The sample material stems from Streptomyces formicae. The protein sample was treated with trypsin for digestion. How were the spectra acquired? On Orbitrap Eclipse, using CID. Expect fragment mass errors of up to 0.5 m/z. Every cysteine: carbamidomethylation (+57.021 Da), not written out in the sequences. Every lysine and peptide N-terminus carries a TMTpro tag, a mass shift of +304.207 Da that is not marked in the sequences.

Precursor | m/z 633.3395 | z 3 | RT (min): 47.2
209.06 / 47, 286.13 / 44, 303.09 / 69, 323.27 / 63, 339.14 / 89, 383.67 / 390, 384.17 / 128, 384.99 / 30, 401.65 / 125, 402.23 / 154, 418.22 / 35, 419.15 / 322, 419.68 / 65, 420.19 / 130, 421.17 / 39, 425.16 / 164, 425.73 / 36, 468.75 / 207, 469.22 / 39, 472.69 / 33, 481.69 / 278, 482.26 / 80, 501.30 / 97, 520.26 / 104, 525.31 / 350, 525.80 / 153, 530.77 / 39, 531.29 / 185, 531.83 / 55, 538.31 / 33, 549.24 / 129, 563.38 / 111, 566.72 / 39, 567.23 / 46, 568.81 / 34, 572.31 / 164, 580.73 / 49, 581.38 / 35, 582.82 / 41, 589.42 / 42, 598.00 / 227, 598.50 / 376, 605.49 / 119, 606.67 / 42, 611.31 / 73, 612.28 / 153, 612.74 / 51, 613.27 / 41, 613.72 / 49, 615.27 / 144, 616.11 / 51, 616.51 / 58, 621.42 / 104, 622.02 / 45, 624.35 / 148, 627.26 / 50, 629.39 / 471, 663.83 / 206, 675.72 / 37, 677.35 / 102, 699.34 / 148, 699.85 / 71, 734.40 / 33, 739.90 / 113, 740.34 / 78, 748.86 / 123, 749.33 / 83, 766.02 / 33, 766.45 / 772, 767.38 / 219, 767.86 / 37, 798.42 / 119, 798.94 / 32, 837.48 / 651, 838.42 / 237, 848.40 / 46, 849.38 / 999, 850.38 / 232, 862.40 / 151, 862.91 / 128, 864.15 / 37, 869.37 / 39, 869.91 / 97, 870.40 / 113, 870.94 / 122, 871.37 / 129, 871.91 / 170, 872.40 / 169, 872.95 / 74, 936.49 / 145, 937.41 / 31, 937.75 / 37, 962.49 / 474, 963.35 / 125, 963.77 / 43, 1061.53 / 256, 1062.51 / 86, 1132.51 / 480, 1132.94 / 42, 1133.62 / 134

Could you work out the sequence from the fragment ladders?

The precursor ion at m/z 633.3395 carries charge 3+, so its neutral mass is 1896.997 Da.

y fragments, read from the C-terminus, starting with one water and one proton (19.018):
y2 303.09: +284.07 = a gap (could be F + H, or H + M(+15.99), or Q + R, in either order)
y3 402.23: +99.14 = V
y4 501.30: +99.07 = V
y5 572.31: +71.01 = A
y6 629.39: +57.08 = G
y7 766.45: +137.06 = H
y8 837.48: +71.03 = A
y9 936.49: +99.01 = V
MH+ - last y ion: 961.51 = a gap that this step does not resolve

b fragments, read from the N-terminus, starting with one proton (1.007):
b2 549.24: +548.23 = a gap (could be D + E, or F + P, or L/I + M, or M(+15.99) + P, after taking off the terminal +304.21, in either order)
b3 677.35: +128.11 = Q
b4 734.40: +57.05 = G
b5 849.38: +114.98 = D
b6 962.49: +113.11 = L/I
b7 1061.53: +99.04 = V
b8 1132.51: +70.98 = A

These steps get as far as [548.23 Da]QGDLVAHGAVV[284.07 Da], leaving the gaps open. Any L could be I.

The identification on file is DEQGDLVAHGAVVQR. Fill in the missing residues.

548.23 Da is [TMTpro]-DE, whose residues add up to 548.277.
284.07 Da is QR, whose residues add up to 284.160.
Total: 1896.998 Da calculated, 1896.997 Da from the precursor.

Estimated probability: 99%
Interpreted peaks: 849.38 b5 | 766.45 y7 | 837.48 y8 | 1132.51 b8 | 962.49 b6 | 629.39 y6 | 383.67 y7++ | 525.31 y10++ | 419.15 y8++ | 1061.53 b7 | 838.42 y8 13C | 850.38 b5 13C | 767.38 y7 13C | 468.75 y9++ | 663.83 b10++ | 531.29 b2-H2O or b7++ | 572.31 y5 | 402.23 y3 | 862.40 b14++ | 699.34 b11++ | 936.49 y9 | 549.24 b2 | 963.35 b6 13C | 748.86 b12++ | 798.42 b13++ | 739.90 y14++ or b12-H2O++ | 677.35 b3 | 501.30 y4 | 1062.51 b7 13C | 303.09 y2 | 286.13 y2-NH3 | 582.82 y11++ | 734.40 b4 | 937.41 y9 13C